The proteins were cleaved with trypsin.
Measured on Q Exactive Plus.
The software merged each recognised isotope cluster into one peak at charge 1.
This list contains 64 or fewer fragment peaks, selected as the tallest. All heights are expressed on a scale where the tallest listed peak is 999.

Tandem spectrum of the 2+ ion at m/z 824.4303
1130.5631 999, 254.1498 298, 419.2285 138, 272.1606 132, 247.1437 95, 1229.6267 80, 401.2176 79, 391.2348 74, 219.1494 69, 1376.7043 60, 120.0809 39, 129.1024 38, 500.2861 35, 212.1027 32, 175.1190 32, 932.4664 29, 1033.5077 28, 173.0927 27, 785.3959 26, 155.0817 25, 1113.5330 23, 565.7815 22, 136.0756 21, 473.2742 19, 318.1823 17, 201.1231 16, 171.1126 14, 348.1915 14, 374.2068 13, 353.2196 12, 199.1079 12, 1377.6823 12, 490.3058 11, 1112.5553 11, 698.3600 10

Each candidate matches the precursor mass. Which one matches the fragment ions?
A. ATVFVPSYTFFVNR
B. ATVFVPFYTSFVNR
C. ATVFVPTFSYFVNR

C
How many b and y ions does each candidate match? 9 for A, 9 for B and 12 for C.

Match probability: 0.99
Ions assigned:
- 1130.5631: y9
- 254.1498: b3-H2O
- 419.2285: b4
- 272.1606: b3
- 247.1437: int(VF)
- 1229.6267: y10
- 401.2176: b4-H2O
- 391.2348: a4
- 219.1494: int(VF-CO)
- 1376.7043: y11
- 120.0809: F immonium
- 500.2861: b5-H2O
- 175.1190: y1
- 932.4664: y7
- 1033.5077: y8
- 173.0927: b2
- 785.3959: y6
- 155.0817: b2-H2O
- 1113.5330: y9-NH3
- 565.7815: y9++
- 136.0756: Y immonium
- 201.1231: int(TV)
- 171.1126: int(PT-CO)
- 348.1915: int(TVF)
- 199.1079: int(PT)
- 1112.5553: y9-H2O
- 698.3600: y5